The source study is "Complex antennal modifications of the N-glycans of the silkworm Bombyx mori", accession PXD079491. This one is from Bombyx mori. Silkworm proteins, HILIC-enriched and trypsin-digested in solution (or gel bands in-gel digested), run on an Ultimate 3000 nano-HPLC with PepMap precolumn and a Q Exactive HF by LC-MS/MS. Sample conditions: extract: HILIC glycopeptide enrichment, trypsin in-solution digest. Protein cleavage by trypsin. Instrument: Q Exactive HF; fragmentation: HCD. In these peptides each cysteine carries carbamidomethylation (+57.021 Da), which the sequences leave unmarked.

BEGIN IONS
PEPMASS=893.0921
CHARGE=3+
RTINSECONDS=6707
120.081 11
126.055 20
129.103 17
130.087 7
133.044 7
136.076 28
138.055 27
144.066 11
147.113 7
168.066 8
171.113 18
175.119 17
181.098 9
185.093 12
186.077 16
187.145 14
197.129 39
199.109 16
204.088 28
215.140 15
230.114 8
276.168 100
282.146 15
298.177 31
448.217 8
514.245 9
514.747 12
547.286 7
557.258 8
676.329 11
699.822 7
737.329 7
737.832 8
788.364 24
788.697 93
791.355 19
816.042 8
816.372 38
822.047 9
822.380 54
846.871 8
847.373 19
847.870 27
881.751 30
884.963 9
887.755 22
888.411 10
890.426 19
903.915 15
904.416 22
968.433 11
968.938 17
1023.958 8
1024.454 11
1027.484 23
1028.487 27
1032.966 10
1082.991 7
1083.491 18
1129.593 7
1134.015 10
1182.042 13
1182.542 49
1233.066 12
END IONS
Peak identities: 133.04 Imm-C(cam); 136.08 Imm-Y; 175.12 y1; 187.15 a2; 197.13 b2-H2O; 215.14 b2; 276.17 y2; 298.18 b3-H2O; 448.22 y4; 514.25 y9^2+; 547.29 y5; 557.26 PTTQE internal; 676.33 y6; 791.36 y7; 846.87 y15^2+; 890.43 y8; 1027.48 y9; 1028.49 y9 M+1
ID: LTTPTTQELGYCDAVHVDEVGDTR
Certainty: very likely
Precursor mass error: +7.7 ppm
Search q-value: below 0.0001
From protein: T-complex protein 1 subunit theta (791084, A1YM11)
Measured neutral mass: 2676.254 Da
Order taken from the database: L1-T2, T3-L9, G10-V15, G21-D22